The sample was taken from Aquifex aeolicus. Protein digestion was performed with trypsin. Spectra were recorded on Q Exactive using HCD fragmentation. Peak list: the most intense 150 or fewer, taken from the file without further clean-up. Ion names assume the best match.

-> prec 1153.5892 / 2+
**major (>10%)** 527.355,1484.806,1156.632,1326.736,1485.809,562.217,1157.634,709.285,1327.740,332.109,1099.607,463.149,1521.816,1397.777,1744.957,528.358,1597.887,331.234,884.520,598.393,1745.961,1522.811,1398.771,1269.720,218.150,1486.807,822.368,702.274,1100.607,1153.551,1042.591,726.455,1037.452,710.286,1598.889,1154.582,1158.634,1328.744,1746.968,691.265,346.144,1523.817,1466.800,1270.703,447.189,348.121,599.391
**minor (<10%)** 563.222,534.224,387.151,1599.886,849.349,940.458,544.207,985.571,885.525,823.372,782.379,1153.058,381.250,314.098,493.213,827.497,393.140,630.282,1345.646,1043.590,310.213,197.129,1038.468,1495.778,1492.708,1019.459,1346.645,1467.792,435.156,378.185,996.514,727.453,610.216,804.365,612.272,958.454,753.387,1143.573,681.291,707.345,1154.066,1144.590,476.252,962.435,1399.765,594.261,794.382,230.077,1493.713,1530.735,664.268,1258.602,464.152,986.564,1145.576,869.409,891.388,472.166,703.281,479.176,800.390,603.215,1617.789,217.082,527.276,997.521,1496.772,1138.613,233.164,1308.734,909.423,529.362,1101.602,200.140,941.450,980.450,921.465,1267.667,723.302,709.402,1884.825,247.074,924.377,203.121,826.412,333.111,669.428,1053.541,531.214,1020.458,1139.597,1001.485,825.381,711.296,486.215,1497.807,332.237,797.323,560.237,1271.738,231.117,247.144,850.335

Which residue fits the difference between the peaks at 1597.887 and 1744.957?
Observed 147.070, residue mass 147.068, matched to phenylalanine (F).

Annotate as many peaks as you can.
- y2, 218.150
- y3, 331.234
- y5, 527.355
- y6, 598.393
- y7, 669.428
- y8, 726.455
- y9, 827.497
- y10, 884.520
- y11, 985.571
- y12, 1042.591
- y13, 1099.607
- y14, 1156.632
- y15, 1269.720
- y16, 1326.736
- y17, 1397.777
- y18, 1484.806
- y19, 1597.887
- y20, 1744.957
- b2, 217.082
- b3, 332.109
- b4, 463.149
- b5, 562.217
- b6, 709.285
- b7, 822.368
- b10, 1037.452
- y2-18, 200.140
- y14-18, 1138.613
- y14-17, 1139.597
- y16-18, 1308.734
- y18-18, 1466.800
- b3-18, 314.098
- b5-18, 544.207
- b7-18, 804.365
- b8-18, 891.388
- b9-18, 962.435
- b10-18, 1019.459
- a4, 435.156
- a5, 534.224
- a6, 681.291
- internal PV, 197.129
- internal MV-28, 203.121
- internal MV, 231.117
- internal DM, 247.074
- internal VF, 247.144
- internal PVI, 310.213
- internal DMV, 346.144
- internal TDM, 348.121
- internal MVF, 378.185
- internal APVI, 381.250
- internal TDMV, 447.189
- internal DMVF, 493.213
- y3 iso1, 332.237
- b3 iso1, 333.111
- b4 iso1, 464.152
- y5 iso1, 528.358
- y5 iso2, 529.362
- b5 iso1, 563.222
- y6 iso1, 599.391
- b6 iso1, 710.286
- b6 iso2, 711.296
- y8 iso1, 727.453
- b7 iso1, 823.372
- y10 iso1, 885.525
- b10-18 iso1, 1020.458
- y12 iso1, 1043.590
- y13 iso1, 1100.607
- y13 iso2, 1101.602
- y14 iso1, 1157.634
- y14 iso2, 1158.634
- y16 iso1, 1327.740
- y16 iso2, 1328.744
- y17 iso1, 1398.771
- y17 iso2, 1399.765
- y18-18 iso1, 1467.792
- y18 iso1, 1485.809
- y18 iso2, 1486.807
- y19 iso1, 1598.889
- y19 iso2, 1599.886
- y20 iso1, 1745.961
- y20 iso2, 1746.968

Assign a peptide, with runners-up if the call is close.
DTDMVFISAGLGGGTGTGAAPVIAK, 0.99

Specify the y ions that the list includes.
y2, y3, y5, y6, y7, y8, y9, y10, y11, y12, y13, y14, y15, y16, y17, y18, y19 and y20.

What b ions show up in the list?
b2, b3, b4, b5, b6, b7 and b10.

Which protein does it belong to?
Cell division protein FtsZ (ftsZ, O66809), residues 91 to 115.